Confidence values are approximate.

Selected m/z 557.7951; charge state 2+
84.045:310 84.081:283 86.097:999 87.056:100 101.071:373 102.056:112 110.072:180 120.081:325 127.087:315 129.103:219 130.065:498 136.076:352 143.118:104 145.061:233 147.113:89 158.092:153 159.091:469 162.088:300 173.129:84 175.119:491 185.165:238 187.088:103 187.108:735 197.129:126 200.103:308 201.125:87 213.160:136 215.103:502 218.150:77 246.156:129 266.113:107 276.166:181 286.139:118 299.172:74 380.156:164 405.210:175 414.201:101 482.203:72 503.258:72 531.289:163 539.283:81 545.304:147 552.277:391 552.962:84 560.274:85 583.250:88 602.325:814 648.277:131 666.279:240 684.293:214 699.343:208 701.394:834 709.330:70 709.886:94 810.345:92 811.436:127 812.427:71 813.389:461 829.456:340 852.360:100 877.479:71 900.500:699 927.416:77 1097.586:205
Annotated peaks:
84.045 → Imm-Q-NH3
86.097 → Imm-L/I
101.071 → Imm-Q
158.092 → y1-NH3
175.119 → y1
187.108 → a2
200.103 → AQ internal
215.103 → b2
246.156 → y2
286.139 → b3
299.172 → VAQ internal
414.201 → b4
531.289 → y4
602.325 → y5
701.394 → y6
811.436 → y7-H2O
812.427 → y7-NH3
829.456 → y7
Suggested sequence: DVAQVAD[Carbamidomethyl]IAR, probability 75% or another sequence or form, probability 25%
Measured neutral mass: 1113.576 Da

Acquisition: Organism of origin: Pseudomonas aeruginosa BWHPSA046. Conditions of this sample: strain: PAO1; material: total cell lysate; extract: streptavidin enrichment of desthiobiotin-clicked proteins. Proteolytic enzyme: trypsin. The data come from Q Exactive Plus. Multiply charged fragments may be listed at their singly charged m/z, since the data were charge-deconvoluted.